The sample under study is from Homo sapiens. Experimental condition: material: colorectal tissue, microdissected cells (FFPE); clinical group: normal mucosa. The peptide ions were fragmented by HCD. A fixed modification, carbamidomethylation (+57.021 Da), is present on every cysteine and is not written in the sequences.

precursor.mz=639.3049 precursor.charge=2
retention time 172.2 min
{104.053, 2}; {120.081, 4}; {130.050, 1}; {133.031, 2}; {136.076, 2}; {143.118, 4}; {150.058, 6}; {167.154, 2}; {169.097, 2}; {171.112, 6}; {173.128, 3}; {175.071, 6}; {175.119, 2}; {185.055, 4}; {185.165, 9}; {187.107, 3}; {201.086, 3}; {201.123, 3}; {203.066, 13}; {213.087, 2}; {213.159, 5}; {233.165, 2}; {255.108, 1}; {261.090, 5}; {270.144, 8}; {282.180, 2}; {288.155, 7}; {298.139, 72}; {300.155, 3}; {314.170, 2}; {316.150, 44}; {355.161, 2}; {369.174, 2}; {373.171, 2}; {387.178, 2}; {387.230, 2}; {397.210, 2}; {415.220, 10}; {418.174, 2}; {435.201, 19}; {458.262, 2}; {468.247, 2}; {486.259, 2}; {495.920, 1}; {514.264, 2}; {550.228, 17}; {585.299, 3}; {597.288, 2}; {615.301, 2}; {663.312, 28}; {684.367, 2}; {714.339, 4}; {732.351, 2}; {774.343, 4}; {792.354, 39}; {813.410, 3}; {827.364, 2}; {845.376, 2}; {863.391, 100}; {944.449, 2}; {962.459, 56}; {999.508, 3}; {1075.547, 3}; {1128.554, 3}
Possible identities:
* DSIVAELDREM	99%
Modifications: none; Monoisotopic mass: 1276.5969 Da; Share of listed intensity explained: 89%; Organism: Homo sapiens; Observed mass: 1276.595 Da; Order taken from the database: D1-S2
Fragment annotation:
104.053 → imm M
143.118 → internal VA-CO
150.058 → y1
171.112 → internal VA
173.128 → internal SI-CO
175.071 → a2
185.055 → b2-H2O
185.165 → internal IV-CO
201.086 → internal AE
201.123 → internal SI
203.066 → b2
213.159 → internal IV
261.090 → y2-H2O
288.155 → a3
298.139 → b3-H2O
300.155 → internal VAE
314.170 → internal AEL
316.150 → b3
397.210 → b4-H2O
415.220 → b4
418.174 → y3-NH3
435.201 → y3
458.262 → a5
468.247 → b5-H2O
486.259 → b5
514.264 → internal ELDR
550.228 → y4
597.288 → b6-H2O
615.301 → b6
663.312 → y5
774.343 → y6-H2O
792.354 → y6
845.376 → y7-H2O
863.391 → y7
944.449 → y8-H2O
962.459 → y8
999.508 → b9
1075.547 → y9
1128.554 → b10